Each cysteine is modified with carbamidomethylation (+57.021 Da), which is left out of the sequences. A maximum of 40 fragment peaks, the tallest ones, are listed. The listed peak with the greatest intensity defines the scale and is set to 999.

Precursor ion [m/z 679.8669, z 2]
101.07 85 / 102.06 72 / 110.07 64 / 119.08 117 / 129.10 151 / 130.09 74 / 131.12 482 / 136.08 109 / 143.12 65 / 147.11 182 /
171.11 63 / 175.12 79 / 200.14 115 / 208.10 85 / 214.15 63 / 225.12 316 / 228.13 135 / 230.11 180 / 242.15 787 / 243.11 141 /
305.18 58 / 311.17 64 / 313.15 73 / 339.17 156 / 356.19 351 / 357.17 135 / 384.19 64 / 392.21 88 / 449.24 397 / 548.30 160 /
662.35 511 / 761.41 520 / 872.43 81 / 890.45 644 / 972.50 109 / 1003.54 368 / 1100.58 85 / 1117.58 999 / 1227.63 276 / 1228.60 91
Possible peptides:
#1 IQNLEVNVGSSAK (very high, 99%)
Precursor mass error: -0.7 ppm; Bond coverage: 10 of 12; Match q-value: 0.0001; Protein's organism: Danio rerio; Measured neutral mass: 1357.719 Da; Order taken from the database: I1-Q2, S11-A12
Assignments:
y11	1117.58
b2	242.15
y9	890.45
y8	761.41
y7	662.35
y5	449.24
y10	1003.54
b3	356.19
b2-NH3	225.12
y12-H2O	1227.63
y1	147.11
y6	548.30
b3-NH3	339.17
y1-H2O	129.10
int(QN)	243.11
int(NL)	228.13
y2-H2O	200.14
y4	392.21
Q immonium	101.07
y1-NH3	130.09
E immonium	102.06
a2	214.15
y3	305.18

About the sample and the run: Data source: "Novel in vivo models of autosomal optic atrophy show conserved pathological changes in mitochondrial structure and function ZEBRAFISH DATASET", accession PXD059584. organism=Danio rerio. Digested with trypsin. The measurements were made on Q Exactive. Processing: isotope clusters collapsed and converted to charge 1; other peaks left as measured.